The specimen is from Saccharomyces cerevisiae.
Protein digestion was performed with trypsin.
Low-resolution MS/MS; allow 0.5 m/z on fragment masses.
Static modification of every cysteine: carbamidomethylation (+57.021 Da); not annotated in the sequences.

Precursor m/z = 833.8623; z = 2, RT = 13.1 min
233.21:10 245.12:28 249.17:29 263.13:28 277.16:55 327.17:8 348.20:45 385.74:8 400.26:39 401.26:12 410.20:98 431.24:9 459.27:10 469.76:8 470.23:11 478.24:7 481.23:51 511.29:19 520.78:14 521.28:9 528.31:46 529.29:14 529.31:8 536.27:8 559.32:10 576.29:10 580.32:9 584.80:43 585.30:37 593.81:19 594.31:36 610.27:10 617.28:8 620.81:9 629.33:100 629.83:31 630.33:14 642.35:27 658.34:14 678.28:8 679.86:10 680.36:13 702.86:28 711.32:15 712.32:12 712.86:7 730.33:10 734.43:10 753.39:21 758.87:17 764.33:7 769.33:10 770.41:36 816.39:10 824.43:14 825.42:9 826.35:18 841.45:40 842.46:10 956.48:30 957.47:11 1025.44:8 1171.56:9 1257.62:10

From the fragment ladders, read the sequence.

The precursor at m/z 833.8623, charge 2+, has a neutral mass of 1665.710 Da.

Starting from water plus a proton (19.018), the y series reads from the C-terminus:
y2 263.13: +244.11 = possibly D + E, or F + P, or L/I + M, or M(+15.99) + P (order not shown)
y3 410.20: +147.07 = F
y4 481.23: +71.03 = A
y5 610.27: +129.04 = E
y6 711.32: +101.05 = T
y7 826.35: +115.03 = D
y9 1025.44: +199.09 = possibly A + K/Q (order not shown)
Final y -> MH+: 641.28 = residues not identified by this step

In the b series, reading runs from the N-terminus and begins at a proton (1.007):
b ion 400.26: +399.25 = residues not identified by this step
b ion 528.31: +128.05 = K/Q
b ion 642.35: +114.04 = N
b ion 770.41: +128.06 = K/Q
b ion 841.45: +71.04 = A
b ion 956.48: +115.03 = D
b ion 1257.62: +301.14 = possibly D + W (order not shown)
Interval from the last b ion to the full peptide (MH+ less H2O): 391.09 = residues not identified by this step

What the steps support is [gap 399.25](K/Q)N(K/Q)ADTEAF[gap 244.11]; they leave the rest open.

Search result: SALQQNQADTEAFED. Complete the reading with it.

The gap of 399.25 is SALQ, calculated 399.212.
The gap of 244.11 is ED, calculated 244.070.
The whole peptide comes to 1665.712 Da, against 1665.710 measured.

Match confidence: 99%
Ion assignments: {"y3": 410.20, "y4": 481.23, "b5": 528.31, "b8": 841.45, "b4": 400.26, "b7": 770.41, "b9": 956.48, "y2": 263.13, "y2-H2O": 245.12, "b6": 642.35, "b7-NH3": 753.39, "b5-NH3": 511.29, "y7": 826.35, "y6": 711.32, "b5 M+1": 529.29, "b8-NH3": 824.43, "b4 M+1": 401.26, "b9 M+1": 957.47, "b12": 1257.62, "y5": 610.27, "b8 M+1": 842.46, "y9": 1025.44}